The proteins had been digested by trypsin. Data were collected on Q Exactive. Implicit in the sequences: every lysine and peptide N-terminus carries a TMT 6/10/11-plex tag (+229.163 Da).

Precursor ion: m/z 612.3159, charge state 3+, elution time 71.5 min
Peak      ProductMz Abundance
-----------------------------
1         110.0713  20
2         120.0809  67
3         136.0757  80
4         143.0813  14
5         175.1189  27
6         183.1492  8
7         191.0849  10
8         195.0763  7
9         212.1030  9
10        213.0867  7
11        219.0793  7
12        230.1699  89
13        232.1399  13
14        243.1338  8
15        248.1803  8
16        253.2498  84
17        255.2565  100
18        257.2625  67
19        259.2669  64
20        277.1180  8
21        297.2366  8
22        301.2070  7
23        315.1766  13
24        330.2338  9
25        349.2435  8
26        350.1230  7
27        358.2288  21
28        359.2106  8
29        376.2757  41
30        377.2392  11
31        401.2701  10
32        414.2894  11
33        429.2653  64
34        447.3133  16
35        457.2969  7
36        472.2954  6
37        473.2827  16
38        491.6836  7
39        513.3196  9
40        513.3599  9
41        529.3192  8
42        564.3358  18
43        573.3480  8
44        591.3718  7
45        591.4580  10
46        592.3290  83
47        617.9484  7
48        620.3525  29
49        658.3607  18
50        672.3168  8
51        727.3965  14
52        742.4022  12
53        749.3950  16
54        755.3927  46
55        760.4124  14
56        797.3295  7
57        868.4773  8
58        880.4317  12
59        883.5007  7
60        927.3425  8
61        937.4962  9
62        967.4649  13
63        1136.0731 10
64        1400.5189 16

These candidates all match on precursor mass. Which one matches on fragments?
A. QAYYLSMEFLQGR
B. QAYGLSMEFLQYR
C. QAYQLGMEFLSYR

A, peptide QAYYLSMEFLQGR.

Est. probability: 99%
Labelled peaks:
120.0809,imm F
136.0757,imm Y
175.1189,y1
230.1699,cleaved tag
232.1399,y2
330.2338,a1
358.2288,b1
401.2701,a2
429.2653,b2
473.2827,y4
564.3358,a3
592.3290,b3
620.3525,y5
727.3965,a4
749.3950,y6
755.3927,b4
868.4773,b5
880.4317,y7
937.4962,b6-H2O
967.4649,y8